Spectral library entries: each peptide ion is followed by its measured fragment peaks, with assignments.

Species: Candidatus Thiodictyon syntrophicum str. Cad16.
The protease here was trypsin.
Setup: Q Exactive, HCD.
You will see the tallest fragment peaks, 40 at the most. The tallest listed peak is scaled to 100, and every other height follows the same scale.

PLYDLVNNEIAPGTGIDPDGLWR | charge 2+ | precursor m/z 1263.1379
{175.1187, 7} (y1)
{183.1490, 11} (a2)
{211.1436, 13} (b2)
{361.1983, 5} (y2)
{374.2071, 6} (b3)
{392.1818, 7} (int LYD)
{439.2534, 2}
{443.2284, 6}
{471.2227, 6} (b4-H2O)
{489.2335, 38} (b4)
{531.3028, 52} (y4)
{574.3235, 11} (a5)
{584.3068, 4} (b5-H2O)
{602.3173, 22} (b5)
{673.3935, 9} (a6)
{701.3854, 18} (b6)
{743.3823, 100} (y6)
{770.4072, 4}
{798.4041, 4} (b7-NH3)
{815.4285, 5} (b7)
{858.4103, 8} (y7)
{912.4474, 4} (b8-NH3)
{929.4680, 5} (b8)
{1013.4891, 4}
{1028.5117, 8} (y9)
{1041.4917, 6} (b9-NH3)
{1058.5133, 11} (b9)
{1154.5773, 5} (b10-NH3)
{1171.6014, 9} (b10)
{1186.5841, 6} (y11)
{1225.6129, 5} (b11-NH3)
{1242.6294, 8} (b11)
{1265.6301, 4} (y12-H2O)
{1283.6366, 86} (y12)
{1354.6740, 38} (y13)
{1467.7539, 15} (y14)
{1597.8022, 4}
{1710.8491, 6} (y16)
{1824.8861, 13} (y17)
{1923.9480, 5} (y18)
Estimated confidence: near certain

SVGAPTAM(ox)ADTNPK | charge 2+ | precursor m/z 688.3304
{159.1128, 59} (a2)
{171.1130, 10} (int PT-CO)
{187.1077, 45} (b2)
{199.1081, 5} (int PT)
{213.1235, 10}
{226.1196, 3} (b3-H2O)
{244.1292, 100} (b3)
{244.1648, 23} (y2)
{252.1341, 3} (int APT-H2O)
{256.1287, 3}
{270.1447, 4} (int APT)
{287.1715, 22} (a4)
{315.1660, 17} (b4)
{358.2090, 3} (y3)
{426.2563, 3}
{459.2555, 18} (y4)
{499.2514, 11} (y10-CH4SO++)
{507.4170, 3}
{522.2425, 6} (y10-H2O++)
{531.2503, 96} (y10++)
{531.2878, 5}
{536.6325, 3}
{583.3494, 3}
{586.7790, 3}
{603.2436, 5} (int PTAM(ox)AD)
{645.3218, 13} (y6)
{792.3549, 15} (y7)
{799.3953, 5} (y8-CH4SO)
{818.3304, 4}
{863.3914, 21} (y8)
{900.4489, 5}
{964.4395, 14} (y9)
{997.4944, 44} (y10-CH4SO)
{1043.4811, 5} (y10-H2O)
{1061.4949, 80} (y10)
{1125.5498, 4} (y12-CH4SO)
{1189.5558, 15} (y12)
{1323.4229, 3}
{1379.2679, 4}
{1386.3831, 4}
Estimated confidence: near certain

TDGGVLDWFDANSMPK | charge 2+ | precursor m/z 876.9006
{129.1025, 6} (y1-H2O)
{159.0916, 12} (imm(W))
{171.0767, 7}
{214.1185, 19} (int GGV)
{217.0819, 23} (b2)
{226.1551, 5} (y2-H2O)
{230.0773, 19} (int DGG)
{244.1657, 73} (y2)
{271.1289, 13}
{274.1036, 12} (b3)
{285.1194, 6}
{301.1507, 14}
{313.1141, 39} (b4-H2O)
{329.1458, 20} (int DGGV)
{331.1254, 47} (b4)
{375.2064, 5} (y3)
{384.1882, 15}
{385.1712, 6}
{394.1721, 5}
{402.1983, 48} (a5)
{412.1823, 28} (b5-H2O)
{430.1939, 34} (b5)
{462.2387, 7} (y4)
{515.2811, 7}
{525.2672, 14} (b6-H2O)
{576.2822, 6} (y5)
{628.3036, 5}
{640.2972, 5} (b7-H2O)
{647.3184, 25} (y6)
{762.3422, 34} (y7)
{836.3221, 6}
{866.0492, 5}
{909.4141, 51} (y8)
{949.4084, 6}
{1095.4941, 54} (y9)
{1175.9958, 5}
{1210.5215, 75} (y10)
{1323.6053, 100} (y11)
{1422.6664, 6} (y12)
{1536.7144, 7} (y14)
Estimated confidence: near certain